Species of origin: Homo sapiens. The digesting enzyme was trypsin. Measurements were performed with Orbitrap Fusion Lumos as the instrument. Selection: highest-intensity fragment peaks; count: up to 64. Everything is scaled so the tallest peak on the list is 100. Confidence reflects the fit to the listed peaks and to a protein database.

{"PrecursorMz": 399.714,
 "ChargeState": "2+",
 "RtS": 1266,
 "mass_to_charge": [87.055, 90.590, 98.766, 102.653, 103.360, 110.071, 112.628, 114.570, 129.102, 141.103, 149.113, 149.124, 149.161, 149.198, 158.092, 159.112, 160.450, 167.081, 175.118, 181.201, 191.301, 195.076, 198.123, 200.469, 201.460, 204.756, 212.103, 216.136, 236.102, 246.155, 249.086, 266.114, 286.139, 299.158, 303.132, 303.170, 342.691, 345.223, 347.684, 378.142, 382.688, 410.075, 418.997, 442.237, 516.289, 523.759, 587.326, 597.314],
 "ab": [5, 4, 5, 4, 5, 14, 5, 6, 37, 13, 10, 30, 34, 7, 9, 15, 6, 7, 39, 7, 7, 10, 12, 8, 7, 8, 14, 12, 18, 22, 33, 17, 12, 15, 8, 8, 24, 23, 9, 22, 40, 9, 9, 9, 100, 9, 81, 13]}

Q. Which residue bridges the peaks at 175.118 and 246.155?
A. Difference 71.037, in line with alanine (A) (residue mass 71.037).

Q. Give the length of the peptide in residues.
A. The peptide has 8 residues.

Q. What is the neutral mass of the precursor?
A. 797.413 Da, from (m/z − 1.00728) × 2.

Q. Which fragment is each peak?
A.
175.118  y(1)+ +R
246.155  y(2)+ +A
345.223  y(3)+ +V
516.289  y(5)+ +GN
587.326  y(6)+ +A
342.691  y(7)++ +P
212.103  b(2)+ +NP
158.092  y(1)-NH3+
442.237  y(4)-NH3+
195.076  b(2)-NH3+
266.114  b(3)-NH3+
87.055  a(1)+

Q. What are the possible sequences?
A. NPAGNVAR - 0.99